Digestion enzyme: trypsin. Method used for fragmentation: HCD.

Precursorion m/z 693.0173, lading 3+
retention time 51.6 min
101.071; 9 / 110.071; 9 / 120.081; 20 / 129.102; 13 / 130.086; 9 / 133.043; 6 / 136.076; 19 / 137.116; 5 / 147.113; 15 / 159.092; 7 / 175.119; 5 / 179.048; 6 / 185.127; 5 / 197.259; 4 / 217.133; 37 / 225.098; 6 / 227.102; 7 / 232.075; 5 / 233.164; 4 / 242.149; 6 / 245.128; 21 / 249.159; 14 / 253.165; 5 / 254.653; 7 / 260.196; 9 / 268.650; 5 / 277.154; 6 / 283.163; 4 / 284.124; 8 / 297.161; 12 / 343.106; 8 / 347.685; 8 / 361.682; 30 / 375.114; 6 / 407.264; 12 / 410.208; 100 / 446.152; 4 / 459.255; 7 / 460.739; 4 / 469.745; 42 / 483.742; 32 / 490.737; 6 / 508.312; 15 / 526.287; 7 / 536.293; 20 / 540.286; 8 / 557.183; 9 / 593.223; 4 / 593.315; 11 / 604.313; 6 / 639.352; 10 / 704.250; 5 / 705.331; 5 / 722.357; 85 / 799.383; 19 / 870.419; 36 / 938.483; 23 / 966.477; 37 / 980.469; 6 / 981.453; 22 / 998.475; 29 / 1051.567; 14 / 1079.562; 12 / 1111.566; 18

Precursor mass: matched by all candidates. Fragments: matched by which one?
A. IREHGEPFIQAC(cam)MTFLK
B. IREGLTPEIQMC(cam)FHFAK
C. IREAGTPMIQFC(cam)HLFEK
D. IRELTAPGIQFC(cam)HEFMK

IREHGEPFIQAC(cam)MTFLK (A). b and y ions that find a matching peak: 21 for A, 1 for B, 3 for C and 1 for D.

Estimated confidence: 0.99
What each peak is: 410.21: b7++; 722.36: b6+; 217.13: internal PF-CO; 966.48: b8+; 870.42: y7+; 483.74: b8++; 361.68: b6++; 998.48: y8+; 938.48: a8+; 981.45: y8-NH3+; 245.13: internal PF; 120.08: immonium F; 536.29: b4+; 799.38: y6+; 1111.57: y9+; 147.11: y1+; 508.31: y4+; 1051.57: a9+; 129.10: y1-H2O+; 407.26: y3+; 1079.56: b9+; 297.16: b5++; 593.32: b5+; 639.35: y5+; 101.07: immonium Q; 130.09: y1-NH3+; 260.20: y2+; 110.07: immonium H; 540.29: b9++; 284.12: internal GEP; 227.10: internal EP; 242.15: internal IQ; 490.74: y8-H2O++; 604.31: b10++; 133.04: immonium C(cam); 980.47: y8-H2O+; 232.08: internal AC(cam); 268.65: b4++; 253.17: b2-NH3+; 705.33: b6-NH3+